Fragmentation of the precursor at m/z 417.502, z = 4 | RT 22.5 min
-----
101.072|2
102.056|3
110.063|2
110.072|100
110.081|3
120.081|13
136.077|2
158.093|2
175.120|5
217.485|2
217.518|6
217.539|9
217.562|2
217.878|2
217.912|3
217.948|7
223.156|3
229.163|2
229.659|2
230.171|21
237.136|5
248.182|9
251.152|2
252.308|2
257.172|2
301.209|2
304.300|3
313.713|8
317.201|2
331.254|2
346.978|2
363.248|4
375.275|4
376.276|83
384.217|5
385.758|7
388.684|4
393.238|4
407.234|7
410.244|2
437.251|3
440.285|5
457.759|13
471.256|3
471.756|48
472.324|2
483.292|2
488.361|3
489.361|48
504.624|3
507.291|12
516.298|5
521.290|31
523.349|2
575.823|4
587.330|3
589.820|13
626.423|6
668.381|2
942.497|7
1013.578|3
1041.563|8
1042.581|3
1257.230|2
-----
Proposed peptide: (+229.16)-ARPMQEVHIK(+229.16) - secure, 99%
Monoisotopic mass: 1665.9754 Da
Bonds covered: 6 of 9
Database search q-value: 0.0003
Observed mass: 1665.979 Da
Order not shown by the fragments: R2-Q5
Interpreted peaks: 101.072 -> immonium Q, 102.056 -> immonium E, 110.072 -> immonium H, 223.156 -> int(HI-CO), 230.171 -> intact tag, 237.136 -> int(VH), 251.152 -> int(HI), 301.209 -> b1, 313.713 -> y3²⁺, 363.248 -> y4²⁺, 376.276 -> y1, 407.234 -> b5²⁺, 440.285 -> b2-NH3, 471.756 -> b6²⁺, 489.361 -> y2, 521.290 -> b7²⁺, 589.820 -> b8²⁺, 626.423 -> y3, 668.381 -> b4-NH3, 942.497 -> b6, 1013.578 -> a7, 1041.563 -> b7

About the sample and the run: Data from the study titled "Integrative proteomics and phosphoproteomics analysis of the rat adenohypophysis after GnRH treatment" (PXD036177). Source organism: Rattus norvegicus. Proteolysis was carried out with trypsin. Spectra were recorded on Q Exactive HF using HCD fragmentation.